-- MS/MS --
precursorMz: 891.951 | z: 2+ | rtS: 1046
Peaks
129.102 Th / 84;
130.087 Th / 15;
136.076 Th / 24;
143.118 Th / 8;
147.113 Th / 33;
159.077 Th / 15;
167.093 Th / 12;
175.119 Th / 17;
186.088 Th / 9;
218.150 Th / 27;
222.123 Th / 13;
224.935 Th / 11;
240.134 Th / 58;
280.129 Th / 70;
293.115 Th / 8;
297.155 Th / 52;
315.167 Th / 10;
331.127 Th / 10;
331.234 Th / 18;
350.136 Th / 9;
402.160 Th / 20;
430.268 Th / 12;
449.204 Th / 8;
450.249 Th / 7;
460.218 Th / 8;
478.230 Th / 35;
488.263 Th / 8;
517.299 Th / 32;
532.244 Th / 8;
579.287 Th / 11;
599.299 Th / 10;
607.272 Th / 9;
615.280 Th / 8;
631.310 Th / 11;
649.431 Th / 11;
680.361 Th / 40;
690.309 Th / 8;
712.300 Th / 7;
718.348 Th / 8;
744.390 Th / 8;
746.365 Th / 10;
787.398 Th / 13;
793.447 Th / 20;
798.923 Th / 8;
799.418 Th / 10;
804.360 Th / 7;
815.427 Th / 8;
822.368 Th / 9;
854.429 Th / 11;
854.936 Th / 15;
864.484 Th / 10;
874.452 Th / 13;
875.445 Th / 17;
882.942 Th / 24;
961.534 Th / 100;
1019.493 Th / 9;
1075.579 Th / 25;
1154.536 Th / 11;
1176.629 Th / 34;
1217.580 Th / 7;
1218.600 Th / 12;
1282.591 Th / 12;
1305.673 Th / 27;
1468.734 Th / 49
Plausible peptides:
1. [Carbamidomethyl]-EKYETNPALYGELAK (prob. 0.80)
2. E[Carbamidomethyl]KYETNPALYGELAK (prob. 0.10)
Ions assigned for the leading candidate: 129.102 = y1-H2O | 130.087 = y1-NH3 | 136.076 = imm. Y | 147.113 = y1 | 159.077 = a1 | 218.150 = y2 | 293.115 = internal-YE | 297.155 = b2-H2O | 315.167 = b2 | 331.234 = y3 | 350.136 = internal-YGE | 460.218 = b7^2 | 478.230 = b3 | 517.299 = y5 | 607.272 = b4 | 631.310 = internal-PALYGE | 680.361 = y6 | 690.309 = b5-H2O | 793.447 = y7 | 798.923 = y14^2 | 799.418 = y14^2 iso1 | 804.360 = b6-H2O | 822.368 = b6 | 864.484 = y8 | 882.942 = p-H2O^2 | 961.534 = y9 | 1075.579 = y10 | 1176.629 = y11 | 1305.673 = y12 | 1468.734 = y13

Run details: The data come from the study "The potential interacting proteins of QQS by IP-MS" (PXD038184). The material is from Arabidopsis thaliana. Sample details: material: anthers; time: flower stage 12-15; extract: immunoprecipitate. Proteolytic enzyme: trypsin. Spectra were recorded on LTQ using HCD fragmentation.